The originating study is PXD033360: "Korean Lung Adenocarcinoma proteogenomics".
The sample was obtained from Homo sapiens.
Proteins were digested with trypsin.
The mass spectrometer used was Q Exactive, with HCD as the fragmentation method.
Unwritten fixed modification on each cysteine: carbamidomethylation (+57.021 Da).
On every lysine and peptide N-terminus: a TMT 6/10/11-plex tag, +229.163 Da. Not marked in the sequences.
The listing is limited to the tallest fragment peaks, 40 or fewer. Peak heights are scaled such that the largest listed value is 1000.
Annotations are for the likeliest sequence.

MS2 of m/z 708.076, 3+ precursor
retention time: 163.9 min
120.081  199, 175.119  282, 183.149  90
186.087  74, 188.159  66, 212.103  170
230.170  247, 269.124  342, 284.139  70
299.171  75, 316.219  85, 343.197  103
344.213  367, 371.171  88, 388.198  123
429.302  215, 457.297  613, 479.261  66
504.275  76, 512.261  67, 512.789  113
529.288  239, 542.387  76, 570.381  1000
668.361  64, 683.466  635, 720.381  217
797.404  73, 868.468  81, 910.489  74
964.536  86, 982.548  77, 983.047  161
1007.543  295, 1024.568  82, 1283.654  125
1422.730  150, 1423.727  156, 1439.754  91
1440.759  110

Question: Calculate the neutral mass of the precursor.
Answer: Neutral mass = 3 × (m/z − 1.00728) = 2121.206 Da.

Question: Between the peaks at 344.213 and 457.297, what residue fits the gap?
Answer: The separation is 113.084, consistent with leucine or isoleucine (L/I) at residue mass 113.084.

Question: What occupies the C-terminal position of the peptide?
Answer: It is arginine (R).

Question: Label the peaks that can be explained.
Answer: 175.119 (y1), 529.288 (y4), 343.197 (y5 2+), 1024.568 (y8), 512.789 (y8 2+), 1439.754 (y12), 720.381 (y12 2+), 344.213 (b1), 457.297 (b2), 570.381 (b3), 683.466 (b4), 512.261 (y4-NH3), 668.361 (y5-NH3), 797.404 (y6-NH3), 910.489 (y7-NH3), 1007.543 (y8-NH3), 504.275 (y8-NH3 2+), 1422.730 (y12-NH3), 316.219 (a1), 429.302 (a2), 542.387 (a3), 212.103 (int. PN), 269.124 (int. PNG), 284.139 (int. PW), 120.081 (imm. F), 230.170 (intact tag), 1423.727 (y12-NH3 13C), 1440.759 (y12 13C)

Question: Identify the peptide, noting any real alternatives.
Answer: NLLIPNGFPLERPWAR
Chance of being right: 99%

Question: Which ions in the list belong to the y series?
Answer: y1, y4, y5, y8 and y12.

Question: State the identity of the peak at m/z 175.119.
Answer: At m/z 175.119: y1, corresponding to the last residue (R), charge 1+.

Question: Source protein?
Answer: Fer-1-like protein 6 (FER1L6, Q2WGJ9), residues 229 to 244.

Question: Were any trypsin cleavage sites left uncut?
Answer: No, none.